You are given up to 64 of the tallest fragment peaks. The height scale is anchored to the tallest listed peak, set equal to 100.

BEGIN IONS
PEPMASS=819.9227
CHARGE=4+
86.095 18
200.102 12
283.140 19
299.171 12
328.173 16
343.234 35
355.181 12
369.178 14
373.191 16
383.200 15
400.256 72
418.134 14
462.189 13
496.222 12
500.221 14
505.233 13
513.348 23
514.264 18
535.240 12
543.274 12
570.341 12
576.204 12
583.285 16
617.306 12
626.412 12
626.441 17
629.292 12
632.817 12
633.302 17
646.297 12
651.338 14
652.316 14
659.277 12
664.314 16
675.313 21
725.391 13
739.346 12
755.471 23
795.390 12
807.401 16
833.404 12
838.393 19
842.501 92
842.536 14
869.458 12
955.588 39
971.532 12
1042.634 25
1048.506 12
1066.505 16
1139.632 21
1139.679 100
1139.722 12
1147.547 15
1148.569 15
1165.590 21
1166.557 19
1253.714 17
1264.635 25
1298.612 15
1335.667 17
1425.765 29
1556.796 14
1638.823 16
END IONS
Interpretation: GVSFFNSVGGNVVAQVTGMGDNPSLSELIGPVK
Confidence: 99%
PTMs: none
Molecular formula: C144H230N38O47S
Calculated monoisotopic mass: 3275.6496 Da
Error: +3.7 ppm
Matched intensity: 56%
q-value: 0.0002
Neutral mass: 3275.662 Da
Stretches of unproven order: G1-N6, G9-N11, Q15-T17, G20-D21, P31-K33
Identified fragments:
m/z 86.095: imm. L/I
m/z 200.102: int. AQ
m/z 299.171: int. VAQ
m/z 343.234: y_3
m/z 373.191: b_4-H2O
m/z 400.256: y_4
m/z 496.222: int. SFFN
m/z 513.348: y_5
m/z 570.341: y_11 2+
m/z 626.412: y_6
m/z 652.316: b_6
m/z 739.346: b_7
m/z 755.471: y_7
m/z 807.401: y_16 2+
m/z 838.393: b_8
m/z 842.501: y_8
m/z 955.588: y_9
m/z 1042.634: y_10
m/z 1066.505: b_11
m/z 1139.679: y_11
m/z 1147.547: b_12-H2O
m/z 1253.714: y_12
m/z 1264.635: b_13
m/z 1335.667: b_14
m/z 1425.765: y_14
m/z 1556.796: y_15

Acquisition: The sample was sourced from Escherichia coli. Recorded for this sample: extract: phosphopeptide enrichment. Proteins were proteolysed with trypsin. Acquisition instrument: TripleTOF 5600.